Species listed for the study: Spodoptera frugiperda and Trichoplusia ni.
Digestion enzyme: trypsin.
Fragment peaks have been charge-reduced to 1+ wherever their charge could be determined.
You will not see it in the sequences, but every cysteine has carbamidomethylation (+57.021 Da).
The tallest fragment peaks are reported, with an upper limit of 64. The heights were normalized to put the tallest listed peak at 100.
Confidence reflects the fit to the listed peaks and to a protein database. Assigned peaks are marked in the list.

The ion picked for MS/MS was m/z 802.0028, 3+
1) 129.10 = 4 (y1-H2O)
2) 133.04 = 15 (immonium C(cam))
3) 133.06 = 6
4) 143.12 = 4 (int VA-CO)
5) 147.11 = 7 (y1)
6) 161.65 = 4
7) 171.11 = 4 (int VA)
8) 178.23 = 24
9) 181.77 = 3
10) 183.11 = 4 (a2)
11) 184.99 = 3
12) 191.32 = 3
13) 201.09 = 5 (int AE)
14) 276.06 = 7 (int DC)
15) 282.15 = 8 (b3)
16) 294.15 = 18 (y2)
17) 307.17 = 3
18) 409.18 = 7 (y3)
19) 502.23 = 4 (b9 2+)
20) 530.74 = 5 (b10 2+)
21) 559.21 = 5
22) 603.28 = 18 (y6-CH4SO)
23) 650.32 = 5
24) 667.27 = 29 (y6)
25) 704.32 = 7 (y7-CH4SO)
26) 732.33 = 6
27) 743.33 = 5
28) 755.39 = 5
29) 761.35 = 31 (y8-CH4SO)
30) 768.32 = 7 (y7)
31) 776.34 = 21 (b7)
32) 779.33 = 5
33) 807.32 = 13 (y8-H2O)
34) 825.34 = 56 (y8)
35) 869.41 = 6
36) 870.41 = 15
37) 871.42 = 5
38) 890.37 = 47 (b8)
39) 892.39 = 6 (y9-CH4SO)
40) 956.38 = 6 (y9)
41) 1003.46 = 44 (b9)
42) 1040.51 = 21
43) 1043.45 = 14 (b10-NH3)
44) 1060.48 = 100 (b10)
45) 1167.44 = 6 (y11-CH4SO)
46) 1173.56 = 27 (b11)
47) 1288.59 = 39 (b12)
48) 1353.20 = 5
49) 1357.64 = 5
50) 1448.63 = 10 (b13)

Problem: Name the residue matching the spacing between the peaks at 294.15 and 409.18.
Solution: With a residue mass of 115.03, aspartate (D) matches the gap of 115.03.

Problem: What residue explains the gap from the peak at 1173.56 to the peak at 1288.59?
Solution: The match is aspartate (D): gap 115.03, residue mass 115.03.

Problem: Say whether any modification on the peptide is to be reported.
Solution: Yes: cyclisation to pyroglutamate on the N-terminus and oxidation on M21.

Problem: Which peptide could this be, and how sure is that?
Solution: {"[Gln->pyro-Glu]-QVAENNHNLGIDCMGTGSNDM[Oxidation]K": 0.99}

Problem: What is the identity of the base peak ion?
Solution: The peak at m/z 1060.48 belongs to b10, i.e. the first 10 residues (QVAENNHNLG), charge 1+.

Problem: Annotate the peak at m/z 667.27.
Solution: The m/z 667.27 peak is y6, meaning the last 6 residues (GSNDMK), charge 1+.

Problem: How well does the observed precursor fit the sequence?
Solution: Calculated m/z 802.0036 implies an error of -1.0 ppm.